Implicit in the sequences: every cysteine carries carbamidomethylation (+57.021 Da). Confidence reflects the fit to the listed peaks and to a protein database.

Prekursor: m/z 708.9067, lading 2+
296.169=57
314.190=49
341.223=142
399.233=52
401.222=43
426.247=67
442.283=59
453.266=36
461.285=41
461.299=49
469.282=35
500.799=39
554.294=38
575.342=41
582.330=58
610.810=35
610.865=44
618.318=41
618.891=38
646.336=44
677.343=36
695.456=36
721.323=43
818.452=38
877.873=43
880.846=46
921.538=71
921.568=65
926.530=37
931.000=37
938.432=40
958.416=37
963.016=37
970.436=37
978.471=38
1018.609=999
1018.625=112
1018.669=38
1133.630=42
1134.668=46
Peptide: GLLDPPELIQPPK
Assignment confidence: 99%
PTMs: none
Elemental formula: C66H109N15O19
Calculated monoisotopic mass: 1415.8024 Da
Error: -2.5 ppm
Explained intensity: 50%
Measured neutral mass: 1415.799 Da
Termini: one end was not made by the enzyme
Residues the ladder does not order: G1-L3, P6-E7, P11-K13
Marked peaks:
y3: 341.223
b4: 399.233
y8²⁺: 461.285
y4: 469.282
y9-H2O²⁺: 500.799
y6: 695.456
y8: 921.538
y9: 1018.609
y10: 1133.630

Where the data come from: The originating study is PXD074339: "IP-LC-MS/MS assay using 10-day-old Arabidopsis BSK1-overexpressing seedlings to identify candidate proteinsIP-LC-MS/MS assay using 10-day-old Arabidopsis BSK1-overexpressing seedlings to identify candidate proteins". The sample material stems from Arabidopsis thaliana. The sample: material: seedlings; time: 10 days; extract: anti-GFP immunoprecipitation. Proteins were cut into peptides with trypsin. Instrument: timsTOF Pro, CID.